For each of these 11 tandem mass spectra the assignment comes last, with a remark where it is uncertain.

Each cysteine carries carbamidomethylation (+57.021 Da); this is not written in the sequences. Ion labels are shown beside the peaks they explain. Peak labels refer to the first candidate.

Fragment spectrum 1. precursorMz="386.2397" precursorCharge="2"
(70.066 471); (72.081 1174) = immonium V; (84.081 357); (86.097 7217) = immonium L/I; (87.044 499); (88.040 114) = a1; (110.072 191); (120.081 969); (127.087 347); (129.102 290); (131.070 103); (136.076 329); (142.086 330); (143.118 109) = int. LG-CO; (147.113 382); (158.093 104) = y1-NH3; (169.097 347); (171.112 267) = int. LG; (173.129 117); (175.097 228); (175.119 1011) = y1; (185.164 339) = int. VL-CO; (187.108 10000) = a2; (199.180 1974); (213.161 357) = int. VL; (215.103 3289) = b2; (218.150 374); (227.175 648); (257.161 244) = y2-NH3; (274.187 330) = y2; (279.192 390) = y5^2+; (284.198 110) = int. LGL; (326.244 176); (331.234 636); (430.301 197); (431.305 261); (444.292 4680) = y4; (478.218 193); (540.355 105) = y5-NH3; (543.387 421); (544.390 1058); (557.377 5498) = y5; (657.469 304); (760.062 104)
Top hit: DVLGLVR
Confidence: 0.45

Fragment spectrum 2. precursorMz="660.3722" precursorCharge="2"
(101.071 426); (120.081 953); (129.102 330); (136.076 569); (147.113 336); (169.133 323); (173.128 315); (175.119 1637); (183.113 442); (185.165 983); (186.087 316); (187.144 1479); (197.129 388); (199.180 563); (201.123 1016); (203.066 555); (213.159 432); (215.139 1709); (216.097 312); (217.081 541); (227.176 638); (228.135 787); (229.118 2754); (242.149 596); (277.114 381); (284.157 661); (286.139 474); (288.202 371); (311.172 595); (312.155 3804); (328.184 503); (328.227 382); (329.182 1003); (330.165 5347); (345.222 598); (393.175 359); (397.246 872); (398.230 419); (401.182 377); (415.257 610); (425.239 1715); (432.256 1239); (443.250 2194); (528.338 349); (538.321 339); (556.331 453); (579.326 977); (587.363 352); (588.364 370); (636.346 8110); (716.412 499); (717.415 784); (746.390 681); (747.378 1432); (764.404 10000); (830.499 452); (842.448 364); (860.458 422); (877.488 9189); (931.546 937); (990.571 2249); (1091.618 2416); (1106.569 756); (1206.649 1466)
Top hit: unassigned

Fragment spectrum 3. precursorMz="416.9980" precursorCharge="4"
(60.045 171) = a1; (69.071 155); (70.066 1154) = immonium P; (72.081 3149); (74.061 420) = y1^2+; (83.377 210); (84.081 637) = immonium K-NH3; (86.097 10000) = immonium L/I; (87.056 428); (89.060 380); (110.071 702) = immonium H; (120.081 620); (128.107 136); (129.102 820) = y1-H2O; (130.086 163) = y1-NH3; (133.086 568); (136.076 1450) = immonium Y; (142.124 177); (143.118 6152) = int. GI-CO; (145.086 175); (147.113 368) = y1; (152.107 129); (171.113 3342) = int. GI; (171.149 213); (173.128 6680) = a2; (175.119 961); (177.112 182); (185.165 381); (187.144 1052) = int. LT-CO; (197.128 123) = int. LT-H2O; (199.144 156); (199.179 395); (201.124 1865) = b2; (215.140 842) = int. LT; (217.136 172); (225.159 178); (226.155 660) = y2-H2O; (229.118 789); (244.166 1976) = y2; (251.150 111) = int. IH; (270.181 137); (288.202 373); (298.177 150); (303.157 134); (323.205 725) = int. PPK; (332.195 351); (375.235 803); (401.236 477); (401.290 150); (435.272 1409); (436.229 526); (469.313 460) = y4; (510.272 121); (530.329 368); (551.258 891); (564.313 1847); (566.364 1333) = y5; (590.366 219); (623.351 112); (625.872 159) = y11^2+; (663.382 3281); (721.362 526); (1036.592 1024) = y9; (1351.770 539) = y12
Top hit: SLLTTIHGIYPPKPK
Confidence: 0.95
Theoretical neutral mass: 1663.9661 Da; Matched intensity: 67%; Order not shown by the fragments: S1-L2, T5-I6, H7-Y10, P12-K13

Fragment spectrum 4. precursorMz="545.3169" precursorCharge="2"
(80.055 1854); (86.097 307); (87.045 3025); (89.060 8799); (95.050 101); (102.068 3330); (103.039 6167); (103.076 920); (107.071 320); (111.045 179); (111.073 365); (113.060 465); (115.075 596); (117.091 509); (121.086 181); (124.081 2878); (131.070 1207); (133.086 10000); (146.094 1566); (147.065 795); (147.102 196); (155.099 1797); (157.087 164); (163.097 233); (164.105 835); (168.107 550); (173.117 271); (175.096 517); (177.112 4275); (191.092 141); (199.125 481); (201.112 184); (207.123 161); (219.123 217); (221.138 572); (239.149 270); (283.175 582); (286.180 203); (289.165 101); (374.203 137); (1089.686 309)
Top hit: not identified

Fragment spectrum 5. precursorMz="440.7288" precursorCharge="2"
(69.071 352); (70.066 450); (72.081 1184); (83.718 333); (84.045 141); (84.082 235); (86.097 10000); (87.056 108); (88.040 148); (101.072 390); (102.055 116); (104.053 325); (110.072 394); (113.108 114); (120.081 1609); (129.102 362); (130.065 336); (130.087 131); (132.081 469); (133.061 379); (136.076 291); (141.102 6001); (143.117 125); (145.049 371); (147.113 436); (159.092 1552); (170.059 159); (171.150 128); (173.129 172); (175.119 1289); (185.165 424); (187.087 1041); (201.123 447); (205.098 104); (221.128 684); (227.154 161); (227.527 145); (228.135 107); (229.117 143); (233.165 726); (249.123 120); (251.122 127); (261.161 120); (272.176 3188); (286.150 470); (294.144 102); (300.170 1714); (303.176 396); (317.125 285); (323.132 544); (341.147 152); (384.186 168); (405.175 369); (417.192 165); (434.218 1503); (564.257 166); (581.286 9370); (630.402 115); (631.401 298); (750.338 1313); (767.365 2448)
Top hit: no confident match

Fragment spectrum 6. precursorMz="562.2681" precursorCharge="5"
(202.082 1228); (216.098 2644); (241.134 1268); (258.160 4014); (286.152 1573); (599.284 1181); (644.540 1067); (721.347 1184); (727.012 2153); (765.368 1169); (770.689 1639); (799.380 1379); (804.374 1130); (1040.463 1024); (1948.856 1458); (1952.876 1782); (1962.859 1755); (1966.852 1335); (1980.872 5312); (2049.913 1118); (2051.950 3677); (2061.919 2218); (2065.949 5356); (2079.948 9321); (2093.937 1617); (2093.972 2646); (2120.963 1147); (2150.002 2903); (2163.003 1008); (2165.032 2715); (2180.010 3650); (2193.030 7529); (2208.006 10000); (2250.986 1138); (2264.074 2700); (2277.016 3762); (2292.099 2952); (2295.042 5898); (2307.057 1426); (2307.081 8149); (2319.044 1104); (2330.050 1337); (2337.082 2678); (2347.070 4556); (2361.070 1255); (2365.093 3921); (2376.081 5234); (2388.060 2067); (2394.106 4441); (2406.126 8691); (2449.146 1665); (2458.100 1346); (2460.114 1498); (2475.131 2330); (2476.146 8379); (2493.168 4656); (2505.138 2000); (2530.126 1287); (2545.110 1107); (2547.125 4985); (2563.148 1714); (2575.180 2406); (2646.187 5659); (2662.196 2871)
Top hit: not identified

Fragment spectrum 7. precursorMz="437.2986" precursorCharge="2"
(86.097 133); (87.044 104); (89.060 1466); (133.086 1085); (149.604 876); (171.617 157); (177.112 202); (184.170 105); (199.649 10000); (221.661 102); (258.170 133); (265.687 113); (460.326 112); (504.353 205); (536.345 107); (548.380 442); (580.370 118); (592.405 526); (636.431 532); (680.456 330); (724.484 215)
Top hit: no reliable match

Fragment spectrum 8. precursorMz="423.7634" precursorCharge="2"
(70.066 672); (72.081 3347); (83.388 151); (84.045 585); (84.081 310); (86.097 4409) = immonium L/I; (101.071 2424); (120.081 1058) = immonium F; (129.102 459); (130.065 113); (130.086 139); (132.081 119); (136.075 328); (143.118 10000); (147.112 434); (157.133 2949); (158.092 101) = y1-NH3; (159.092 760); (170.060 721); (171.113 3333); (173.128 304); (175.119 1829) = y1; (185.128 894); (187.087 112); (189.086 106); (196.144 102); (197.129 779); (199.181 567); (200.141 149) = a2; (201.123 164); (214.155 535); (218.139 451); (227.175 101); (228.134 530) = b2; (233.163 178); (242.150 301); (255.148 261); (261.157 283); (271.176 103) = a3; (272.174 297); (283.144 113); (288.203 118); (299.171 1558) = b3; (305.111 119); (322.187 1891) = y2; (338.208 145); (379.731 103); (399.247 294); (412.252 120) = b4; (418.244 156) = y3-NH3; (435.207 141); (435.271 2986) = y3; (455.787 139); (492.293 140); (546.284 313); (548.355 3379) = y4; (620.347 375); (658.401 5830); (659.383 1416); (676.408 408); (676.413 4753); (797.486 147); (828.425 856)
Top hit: LNALLFR
Confidence: 0.65

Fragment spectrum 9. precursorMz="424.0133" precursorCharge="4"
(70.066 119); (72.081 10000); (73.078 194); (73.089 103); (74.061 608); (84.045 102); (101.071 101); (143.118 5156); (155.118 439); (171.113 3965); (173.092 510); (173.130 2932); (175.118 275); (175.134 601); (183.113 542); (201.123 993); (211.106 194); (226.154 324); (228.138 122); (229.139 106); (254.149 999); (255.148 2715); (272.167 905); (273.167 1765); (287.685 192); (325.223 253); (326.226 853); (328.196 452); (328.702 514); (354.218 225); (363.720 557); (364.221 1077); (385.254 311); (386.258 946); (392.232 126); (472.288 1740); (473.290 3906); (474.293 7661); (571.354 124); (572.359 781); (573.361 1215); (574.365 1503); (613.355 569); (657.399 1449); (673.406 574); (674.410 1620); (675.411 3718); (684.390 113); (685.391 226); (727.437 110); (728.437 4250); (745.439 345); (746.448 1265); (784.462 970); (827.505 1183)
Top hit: not identified

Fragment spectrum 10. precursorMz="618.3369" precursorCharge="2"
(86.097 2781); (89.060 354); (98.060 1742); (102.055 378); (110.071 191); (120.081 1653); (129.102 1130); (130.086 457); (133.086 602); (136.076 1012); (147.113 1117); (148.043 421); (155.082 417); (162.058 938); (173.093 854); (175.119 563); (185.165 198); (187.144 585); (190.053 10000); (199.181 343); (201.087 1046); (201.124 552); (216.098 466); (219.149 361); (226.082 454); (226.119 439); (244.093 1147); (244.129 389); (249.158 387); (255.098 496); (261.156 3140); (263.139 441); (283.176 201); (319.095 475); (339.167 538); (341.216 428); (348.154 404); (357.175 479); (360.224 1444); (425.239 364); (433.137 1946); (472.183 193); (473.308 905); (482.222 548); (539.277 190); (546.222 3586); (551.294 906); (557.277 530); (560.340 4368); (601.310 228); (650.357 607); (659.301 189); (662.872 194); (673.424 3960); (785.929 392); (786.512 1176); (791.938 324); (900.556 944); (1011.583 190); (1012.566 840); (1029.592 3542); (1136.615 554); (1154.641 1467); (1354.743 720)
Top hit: none found

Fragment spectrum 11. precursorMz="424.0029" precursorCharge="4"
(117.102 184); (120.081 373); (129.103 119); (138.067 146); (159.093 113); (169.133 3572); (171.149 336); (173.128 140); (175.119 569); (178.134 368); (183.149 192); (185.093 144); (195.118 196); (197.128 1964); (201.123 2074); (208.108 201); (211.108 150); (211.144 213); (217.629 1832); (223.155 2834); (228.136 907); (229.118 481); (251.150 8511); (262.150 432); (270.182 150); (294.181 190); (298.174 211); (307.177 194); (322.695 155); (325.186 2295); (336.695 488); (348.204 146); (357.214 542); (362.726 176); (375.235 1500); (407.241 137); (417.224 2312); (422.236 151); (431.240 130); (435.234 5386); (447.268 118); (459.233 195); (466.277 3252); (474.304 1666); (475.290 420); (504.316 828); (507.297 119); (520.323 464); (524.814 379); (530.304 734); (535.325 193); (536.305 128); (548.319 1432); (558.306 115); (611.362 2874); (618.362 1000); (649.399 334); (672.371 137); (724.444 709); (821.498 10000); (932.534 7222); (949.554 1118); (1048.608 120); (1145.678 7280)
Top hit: unknown

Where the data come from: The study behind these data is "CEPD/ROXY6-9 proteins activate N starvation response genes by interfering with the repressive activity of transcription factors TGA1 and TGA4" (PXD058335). Species of origin: Arabidopsis thaliana. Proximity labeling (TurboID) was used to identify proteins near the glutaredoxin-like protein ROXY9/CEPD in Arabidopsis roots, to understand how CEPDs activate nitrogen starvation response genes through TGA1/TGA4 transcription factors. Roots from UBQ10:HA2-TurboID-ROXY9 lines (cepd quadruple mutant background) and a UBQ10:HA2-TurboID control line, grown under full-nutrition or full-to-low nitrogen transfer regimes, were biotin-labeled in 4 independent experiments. The digest was prepared with trypsin. MS used: Q Exactive HF. These are deconvoluted peaks, so an ion of higher charge, the precursor included, can appear at its 1+ m/z.